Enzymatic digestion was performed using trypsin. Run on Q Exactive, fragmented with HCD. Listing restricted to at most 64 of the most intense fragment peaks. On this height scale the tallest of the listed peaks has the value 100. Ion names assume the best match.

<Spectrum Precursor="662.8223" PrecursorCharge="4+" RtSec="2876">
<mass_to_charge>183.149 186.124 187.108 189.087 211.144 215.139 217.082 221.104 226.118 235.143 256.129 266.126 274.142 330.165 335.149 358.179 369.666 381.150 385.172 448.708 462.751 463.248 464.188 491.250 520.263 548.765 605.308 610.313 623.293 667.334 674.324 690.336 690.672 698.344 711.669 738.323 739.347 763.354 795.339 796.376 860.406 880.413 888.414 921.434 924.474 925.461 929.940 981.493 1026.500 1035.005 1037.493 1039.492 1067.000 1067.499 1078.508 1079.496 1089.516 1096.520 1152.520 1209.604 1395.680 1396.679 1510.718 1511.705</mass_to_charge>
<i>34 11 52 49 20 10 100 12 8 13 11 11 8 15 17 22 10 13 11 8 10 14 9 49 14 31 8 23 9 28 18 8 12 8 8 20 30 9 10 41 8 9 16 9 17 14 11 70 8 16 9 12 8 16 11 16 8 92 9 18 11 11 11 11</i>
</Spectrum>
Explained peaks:
335.149,y(2) +C[+57.0215]R
463.248,y(3) +K
610.313,y(4) +F
739.347,y(5) +E
925.461,y(6) +K[+58.0055]
1096.520,y(8) +NG
548.765,y(8)++
1209.604,y(9) +L
605.308,y(9)++
1395.680,y(10) +W
698.344,y(10)++
1510.718,y(11) +D
888.414,y(13)++ +HQ
1067.000,y(16)++ +PIM[+15.9949]
711.669,y(16)+++
187.108,b(2) +SV
274.142,b(3) +S
1078.508,y(8)-H2O
1079.496,y(8)-NH3
1035.005,y(16)-CH4SO++
256.129,b(3)-H2O
385.172,b(4)-H2O
330.165,SEL internal
358.179,PIM[+15.9949] internal
381.150,HQD internal
623.293,PIM[+15.9949]HQ internal
738.323,PIM[+15.9949]HQD internal
1067.499,y(16)++ isotope
1396.679,y(10) isotope
Putative peptide: SVSELPIM[+15.9949]HQDWLNGK[+58.0055]EFKC[+57.0215]R
Certainty: likely, 70%
Also possible: another sequence or form - unlikely, 30%
Measured neutral mass: 2647.260 Da